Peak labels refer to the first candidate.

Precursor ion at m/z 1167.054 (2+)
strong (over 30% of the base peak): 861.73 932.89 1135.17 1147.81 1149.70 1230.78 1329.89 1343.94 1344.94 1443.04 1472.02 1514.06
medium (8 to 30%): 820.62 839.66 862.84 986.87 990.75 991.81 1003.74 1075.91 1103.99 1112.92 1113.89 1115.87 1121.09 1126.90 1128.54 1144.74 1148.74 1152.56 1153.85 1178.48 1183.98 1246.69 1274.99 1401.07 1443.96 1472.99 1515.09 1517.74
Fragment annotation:
820.62 b7
839.66 y7
986.87 y8
990.75 b9
991.81 b9 iso1
1103.99 b10
1115.87 y9
1230.78 y10
1329.89 b12-H2O
1343.94 y11
1344.94 y11 iso1
1443.04 y12
1443.96 y12 iso1
1514.06 y13
1515.09 y13 iso1
Candidate: LEGEDYLAVIDEFMEGVFTR (probable, 90%)
Calculated mass: 2332.0933 Da | Bond coverage: 7 of 19 | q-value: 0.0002

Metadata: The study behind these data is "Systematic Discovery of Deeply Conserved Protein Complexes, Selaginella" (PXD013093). The biological source of the sample is Selaginella moellendorffii. Experimental condition: run type: fraction series; material: green tissue; extract: native protein extract, size exclusion chromatography; fraction: SEC fraction 23. Proteins were proteolysed with trypsin. Instrument of acquisition: Orbitrap Fusion Lumos. Low-resolution MS/MS; allow 0.5 m/z on fragment masses.